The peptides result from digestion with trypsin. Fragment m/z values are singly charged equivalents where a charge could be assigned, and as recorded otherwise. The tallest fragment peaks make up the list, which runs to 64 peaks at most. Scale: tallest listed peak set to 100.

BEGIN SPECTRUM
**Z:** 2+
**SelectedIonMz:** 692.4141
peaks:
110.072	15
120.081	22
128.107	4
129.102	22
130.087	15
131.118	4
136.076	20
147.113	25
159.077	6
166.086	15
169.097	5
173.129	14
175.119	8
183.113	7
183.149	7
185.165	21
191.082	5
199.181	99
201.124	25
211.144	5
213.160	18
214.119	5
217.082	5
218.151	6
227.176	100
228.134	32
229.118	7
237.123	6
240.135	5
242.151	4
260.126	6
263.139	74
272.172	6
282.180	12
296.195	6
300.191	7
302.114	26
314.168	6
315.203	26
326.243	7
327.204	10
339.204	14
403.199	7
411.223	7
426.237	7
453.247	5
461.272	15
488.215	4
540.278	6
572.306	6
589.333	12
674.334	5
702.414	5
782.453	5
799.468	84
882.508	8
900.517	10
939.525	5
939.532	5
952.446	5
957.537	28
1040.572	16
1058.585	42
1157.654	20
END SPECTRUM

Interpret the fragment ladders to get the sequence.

Precursor m/z 692.4141 at 2+ works out to 1382.814 Da neutral mass.

y ions in order from the C-terminus, measured from water plus a proton (19.018):
y1 147.113: +128.095 = K
y(n) 461.272: +314.159 = perhaps K + W (order unknown)
y(n) 589.333: +128.061 = Q
y(n) 702.414: +113.081 = L/I
y(n) 799.468: +97.054 = P
y(n) 900.517: +101.049 = T
y(n) 957.537: +57.020 = G
y(n) 1058.585: +101.048 = T
y(n) 1157.654: +99.069 = V
Subtracting the last y ion from MH+: 226.17 = a gap consistent with L/I + L/I

b series, read from the N-terminus, beginning at a proton (1.007):
b2 227.176: +226.169 = a gap consistent with L/I + L/I
b3 326.243: +99.067 = V

Combined: (226.169 Da)VTGTPLQ(314.159 Da)K. These steps give only the mass of each gap. Leu and Ile weigh the same, so both are written L.

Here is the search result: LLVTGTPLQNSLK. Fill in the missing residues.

The gap of 226.169 is LL, calculated 226.168.
The gap of 314.159 is NSL, calculated 314.159.
The whole peptide comes to 1382.813 Da, against 1382.814 measured.

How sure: confident
Annotated peaks: {"147.113": "y1", "461.272": "y4", "589.333": "y5", "702.414": "y6", "799.468": "y7", "900.517": "y8", "957.537": "y9", "1058.585": "y10", "1157.654": "y11", "227.176": "b2", "326.243": "b3", "129.102": "y1-H2O", "130.087": "y1-NH3", "572.306": "y5-NH3", "882.508": "y8-H2O", "939.525": "y9-H2O", "1040.572": "y10-H2O", "199.181": "a2", "159.077": "TG internal", "173.129": "VT-CO internal", "183.113": "VT-H2O internal", "183.149": "PL-CO internal", "185.165": "LV-CO internal", "201.124": "VT internal", "211.144": "PL internal", "213.160": "LV internal", "242.151": "LQ internal", "260.126": "TGT internal", "339.204": "PLQ internal", "453.247": "PLQN internal", "540.278": "PLQNS internal"}